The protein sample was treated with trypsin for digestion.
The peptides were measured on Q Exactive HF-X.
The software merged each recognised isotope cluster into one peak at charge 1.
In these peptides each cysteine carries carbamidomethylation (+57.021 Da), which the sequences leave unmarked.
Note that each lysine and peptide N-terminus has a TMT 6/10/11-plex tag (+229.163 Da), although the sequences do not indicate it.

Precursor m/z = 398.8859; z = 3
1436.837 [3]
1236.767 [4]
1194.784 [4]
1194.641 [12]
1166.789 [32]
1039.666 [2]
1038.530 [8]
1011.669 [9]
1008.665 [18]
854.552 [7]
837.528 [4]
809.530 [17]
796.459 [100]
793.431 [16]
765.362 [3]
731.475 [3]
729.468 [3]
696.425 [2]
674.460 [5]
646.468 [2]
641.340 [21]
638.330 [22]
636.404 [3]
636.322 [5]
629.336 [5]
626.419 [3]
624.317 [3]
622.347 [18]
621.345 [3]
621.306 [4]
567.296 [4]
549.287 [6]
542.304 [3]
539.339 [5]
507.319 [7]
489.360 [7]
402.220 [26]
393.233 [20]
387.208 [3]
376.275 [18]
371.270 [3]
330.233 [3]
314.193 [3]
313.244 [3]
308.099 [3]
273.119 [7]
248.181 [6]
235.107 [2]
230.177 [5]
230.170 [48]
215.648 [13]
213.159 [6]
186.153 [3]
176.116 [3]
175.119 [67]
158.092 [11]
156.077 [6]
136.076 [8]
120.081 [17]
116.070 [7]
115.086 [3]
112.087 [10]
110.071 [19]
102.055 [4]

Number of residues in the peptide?
Residue count: 8.

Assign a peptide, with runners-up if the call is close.
GDFSEVRR [95%]

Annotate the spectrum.
mz,ion
102.055,imm E
112.087,imm R-NH3
120.081,imm F
158.092,y1-NH3
175.119,y1
215.648,y3 2+
230.170,intact tag
314.193,y2-NH3
402.220,b2
542.304,y4-NH3
549.287,b3
629.336,y5-NH3
636.322,b4
765.362,b5
793.431,y6
1194.641,prec

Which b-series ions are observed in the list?
b2, b3, b4 and b5.